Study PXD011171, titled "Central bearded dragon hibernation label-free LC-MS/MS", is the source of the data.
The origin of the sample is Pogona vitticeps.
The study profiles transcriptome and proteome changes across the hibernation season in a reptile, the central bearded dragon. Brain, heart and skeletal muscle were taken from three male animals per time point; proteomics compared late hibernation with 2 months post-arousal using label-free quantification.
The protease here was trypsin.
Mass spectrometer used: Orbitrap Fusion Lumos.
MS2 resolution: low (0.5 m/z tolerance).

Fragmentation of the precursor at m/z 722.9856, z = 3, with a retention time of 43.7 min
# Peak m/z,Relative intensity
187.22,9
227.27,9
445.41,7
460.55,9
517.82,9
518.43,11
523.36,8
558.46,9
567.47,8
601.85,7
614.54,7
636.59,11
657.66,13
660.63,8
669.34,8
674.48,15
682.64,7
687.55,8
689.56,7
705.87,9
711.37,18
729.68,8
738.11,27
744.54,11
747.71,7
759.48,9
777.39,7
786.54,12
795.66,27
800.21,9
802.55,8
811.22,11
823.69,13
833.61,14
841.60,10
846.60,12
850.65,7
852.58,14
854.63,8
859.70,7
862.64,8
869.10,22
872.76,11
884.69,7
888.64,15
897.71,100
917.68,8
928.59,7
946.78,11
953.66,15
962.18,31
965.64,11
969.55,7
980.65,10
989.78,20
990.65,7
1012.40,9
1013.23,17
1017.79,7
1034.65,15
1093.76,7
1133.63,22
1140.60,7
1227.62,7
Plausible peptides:
1. (+42.01)-TTEGFDC(+57.02)SSC(+57.02)KESLYGRK - firm
Modified residues: acetylation on the N-terminus, carbamidomethylation on C7 and carbamidomethylation on C10
Calculated monoisotopic mass: 2165.9358 Da
Backbone bonds with an ion: 13 of 17
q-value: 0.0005
Protein match: Four and a half LIM domains protein 3 (FHL3, A0A6J0U6E6)
Taxon: Pogona vitticeps
Measured neutral mass: 2165.935 Da
Fragment annotation: 523.36 y4, 614.54 y10++, 636.59 y5, 674.48 b17+++, 738.11 y12++, 786.54 y13-H2O++, 795.66 y13++, 852.58 y7, 869.10 y14++, 897.71 y15++, 962.18 y16++, 980.65 y8, 1012.40 y17++, 1140.60 y9, 1227.62 y10